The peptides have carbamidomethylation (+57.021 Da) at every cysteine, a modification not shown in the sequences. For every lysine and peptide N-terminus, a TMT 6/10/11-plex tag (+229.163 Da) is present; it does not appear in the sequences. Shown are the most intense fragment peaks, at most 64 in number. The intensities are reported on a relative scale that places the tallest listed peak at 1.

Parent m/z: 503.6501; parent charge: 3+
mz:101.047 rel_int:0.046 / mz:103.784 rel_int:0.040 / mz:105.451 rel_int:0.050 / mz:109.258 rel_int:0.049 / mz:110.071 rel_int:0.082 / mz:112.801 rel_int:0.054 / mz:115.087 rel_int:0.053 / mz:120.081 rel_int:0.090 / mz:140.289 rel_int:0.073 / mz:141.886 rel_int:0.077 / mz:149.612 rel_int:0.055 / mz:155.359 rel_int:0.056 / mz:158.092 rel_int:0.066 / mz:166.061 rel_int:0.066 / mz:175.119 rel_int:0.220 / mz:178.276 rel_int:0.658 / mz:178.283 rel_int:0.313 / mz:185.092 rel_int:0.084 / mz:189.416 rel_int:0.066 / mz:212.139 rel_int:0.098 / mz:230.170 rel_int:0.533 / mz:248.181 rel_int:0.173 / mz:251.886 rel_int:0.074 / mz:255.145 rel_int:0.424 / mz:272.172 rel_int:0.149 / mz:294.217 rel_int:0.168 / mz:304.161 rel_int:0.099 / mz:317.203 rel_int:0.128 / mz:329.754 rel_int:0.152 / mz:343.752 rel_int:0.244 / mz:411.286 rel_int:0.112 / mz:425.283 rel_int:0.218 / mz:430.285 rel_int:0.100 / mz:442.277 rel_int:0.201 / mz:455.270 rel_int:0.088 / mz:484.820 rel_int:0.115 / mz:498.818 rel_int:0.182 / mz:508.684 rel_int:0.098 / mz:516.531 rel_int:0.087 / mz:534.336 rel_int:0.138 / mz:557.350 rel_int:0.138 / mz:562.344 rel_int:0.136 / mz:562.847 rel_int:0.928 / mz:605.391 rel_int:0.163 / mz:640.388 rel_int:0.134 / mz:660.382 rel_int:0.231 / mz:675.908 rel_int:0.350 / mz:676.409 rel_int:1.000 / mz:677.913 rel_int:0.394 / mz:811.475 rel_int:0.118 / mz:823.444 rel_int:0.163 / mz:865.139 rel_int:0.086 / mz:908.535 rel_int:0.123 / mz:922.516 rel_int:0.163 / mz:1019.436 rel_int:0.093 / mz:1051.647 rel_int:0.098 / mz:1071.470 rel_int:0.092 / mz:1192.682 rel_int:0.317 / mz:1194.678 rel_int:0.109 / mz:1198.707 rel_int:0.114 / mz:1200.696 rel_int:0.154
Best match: KVYFAGLPR
Confidence in the match: 99%
Formula: C67[13C]8H119N15[15N]2O15; Calculated mass: 1507.9281 Da; Share of listed intensity explained: 38%; Cleavages seen: 8 of 8; Peptide ends: one end was not made by the enzyme
What each peak is:
mz:101.047 rel_int:0.046 annotation:unassigned / mz:103.784 rel_int:0.040 annotation:unassigned / mz:105.451 rel_int:0.050 annotation:unassigned / mz:109.258 rel_int:0.049 annotation:unassigned / mz:110.071 rel_int:0.082 annotation:unassigned / mz:112.801 rel_int:0.054 annotation:unassigned / mz:115.087 rel_int:0.053 annotation:unassigned / mz:120.081 rel_int:0.090 annotation:Imm-F / mz:140.289 rel_int:0.073 annotation:unassigned / mz:141.886 rel_int:0.077 annotation:unassigned / mz:149.612 rel_int:0.055 annotation:unassigned / mz:155.359 rel_int:0.056 annotation:unassigned / mz:158.092 rel_int:0.066 annotation:y(1)-NH3 / mz:166.061 rel_int:0.066 annotation:unassigned / mz:175.119 rel_int:0.220 annotation:y(1) / mz:178.276 rel_int:0.658 annotation:unassigned / mz:178.283 rel_int:0.313 annotation:unassigned / mz:185.092 rel_int:0.084 annotation:unassigned / mz:189.416 rel_int:0.066 annotation:unassigned / mz:212.139 rel_int:0.098 annotation:unassigned / mz:230.170 rel_int:0.533 annotation:whole tag / mz:248.181 rel_int:0.173 annotation:unassigned / mz:251.886 rel_int:0.074 annotation:unassigned / mz:255.145 rel_int:0.424 annotation:y(2)-NH3 / mz:272.172 rel_int:0.149 annotation:y(2) / mz:294.217 rel_int:0.168 annotation:b(1)(2+) / mz:304.161 rel_int:0.099 annotation:unassigned / mz:317.203 rel_int:0.128 annotation:unassigned / mz:329.754 rel_int:0.152 annotation:unassigned / mz:343.752 rel_int:0.244 annotation:b(2)(2+) / mz:411.286 rel_int:0.112 annotation:unassigned / mz:425.283 rel_int:0.218 annotation:b(3)(2+) / mz:430.285 rel_int:0.100 annotation:unassigned / mz:442.277 rel_int:0.201 annotation:y(4) / mz:455.270 rel_int:0.088 annotation:unassigned / mz:484.820 rel_int:0.115 annotation:unassigned / mz:498.818 rel_int:0.182 annotation:b(4)(2+) / mz:508.684 rel_int:0.098 annotation:unassigned / mz:516.531 rel_int:0.087 annotation:unassigned / mz:534.336 rel_int:0.138 annotation:b(5)(2+) / mz:557.350 rel_int:0.138 annotation:unassigned / mz:562.344 rel_int:0.136 annotation:unassigned / mz:562.847 rel_int:0.928 annotation:b(6)(2+) / mz:605.391 rel_int:0.163 annotation:unassigned / mz:640.388 rel_int:0.134 annotation:unassigned / mz:660.382 rel_int:0.231 annotation:y(6) / mz:675.908 rel_int:0.350 annotation:unassigned / mz:676.409 rel_int:1.000 annotation:unassigned / mz:677.913 rel_int:0.394 annotation:unassigned / mz:811.475 rel_int:0.118 annotation:unassigned / mz:823.444 rel_int:0.163 annotation:y(7) / mz:865.139 rel_int:0.086 annotation:unassigned / mz:908.535 rel_int:0.123 annotation:unassigned / mz:922.516 rel_int:0.163 annotation:y(8) / mz:1019.436 rel_int:0.093 annotation:unassigned / mz:1051.647 rel_int:0.098 annotation:unassigned / mz:1071.470 rel_int:0.092 annotation:unassigned / mz:1192.682 rel_int:0.317 annotation:unassigned / mz:1194.678 rel_int:0.109 annotation:unassigned / mz:1198.707 rel_int:0.114 annotation:unassigned / mz:1200.696 rel_int:0.154 annotation:unassigned

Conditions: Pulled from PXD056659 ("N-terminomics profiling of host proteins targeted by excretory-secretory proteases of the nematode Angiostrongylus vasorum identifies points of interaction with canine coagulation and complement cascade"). The study covers Canis lupus familiaris and Angiostrongylus vasorum. Recorded for this sample: material: serum; health: healthy; tmt channels: Angiostrongylus vasorum ESP-treated and PBS control, 5 dogs each; extract: post-polymer N-terminal peptides (TAILS). The sample was digested using trypsin. Note that the data were acquired on Orbitrap Fusion Lumos with HCD fragmentation.